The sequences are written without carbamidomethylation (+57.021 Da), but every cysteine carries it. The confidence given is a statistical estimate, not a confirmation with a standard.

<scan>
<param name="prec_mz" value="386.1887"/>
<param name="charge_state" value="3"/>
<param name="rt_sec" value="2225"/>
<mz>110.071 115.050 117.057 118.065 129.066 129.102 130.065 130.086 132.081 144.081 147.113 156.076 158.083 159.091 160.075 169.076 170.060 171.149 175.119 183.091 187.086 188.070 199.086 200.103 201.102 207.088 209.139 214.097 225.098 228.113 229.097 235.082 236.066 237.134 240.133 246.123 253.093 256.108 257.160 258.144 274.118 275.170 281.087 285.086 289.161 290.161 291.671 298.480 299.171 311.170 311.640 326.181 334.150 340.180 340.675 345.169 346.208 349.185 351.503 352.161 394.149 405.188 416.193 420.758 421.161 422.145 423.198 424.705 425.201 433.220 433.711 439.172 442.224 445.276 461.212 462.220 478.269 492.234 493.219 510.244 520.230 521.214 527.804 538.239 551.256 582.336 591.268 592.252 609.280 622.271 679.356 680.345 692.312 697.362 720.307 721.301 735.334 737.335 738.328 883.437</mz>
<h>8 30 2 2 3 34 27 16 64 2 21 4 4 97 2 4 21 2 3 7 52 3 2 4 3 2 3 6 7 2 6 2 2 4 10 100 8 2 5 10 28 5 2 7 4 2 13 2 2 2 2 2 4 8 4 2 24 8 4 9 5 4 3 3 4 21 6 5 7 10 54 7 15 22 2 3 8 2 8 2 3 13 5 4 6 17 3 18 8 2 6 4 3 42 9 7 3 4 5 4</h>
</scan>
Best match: SWWN(+0.98)HVAQK
Match confidence: 99%
Mods: deamidation on N4 | Chemical formula: C54H73N15O14 | Precursor error: -1.6 ppm | Explained intensity: 54% | Source protein: Fatty acid desaturase 3 (FADS3, Q9Y5Q0) | Residues: 193-201 | Species: Homo sapiens | Measured neutral mass: 1155.544 Da | Order taken from the database: S1-W2
What each peak is: 246.12 [a2], 159.09 [immonium W], 433.71 [y7-NH3++], 697.36 [y6], 129.10 [y1-H2O], 274.12 [b2], 346.21 [y3], 445.28 [y4], 147.11 [y1], 582.34 [y5], 130.09 [y1-NH3], 442.22 [y7++], 291.67 [y5++], 258.14 [y2-NH3], 352.16 [int. N(+0.98)HV], 349.19 [y6++], 253.09 [int. N(+0.98)H], 110.07 [immonium H], 225.10 [int. N(+0.98)H-CO], 439.17 [int. WN(+0.98)H], 423.20 [int. N(+0.98)HVA], 257.16 [y2-H2O], 275.17 [y2], 340.68 [y6-NH3++], 538.24 [int. WN(+0.98)HV], 237.13 [int. HV], 200.10 [int. AQ], 883.44 [y7], 209.14 [int. HV-CO], 256.11 [b2-H2O], 299.17 [int. VAQ]

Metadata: Sample species: Homo sapiens. Proteins were subjected to digestion with trypsin. Tandem mass spectra were obtained by HCD.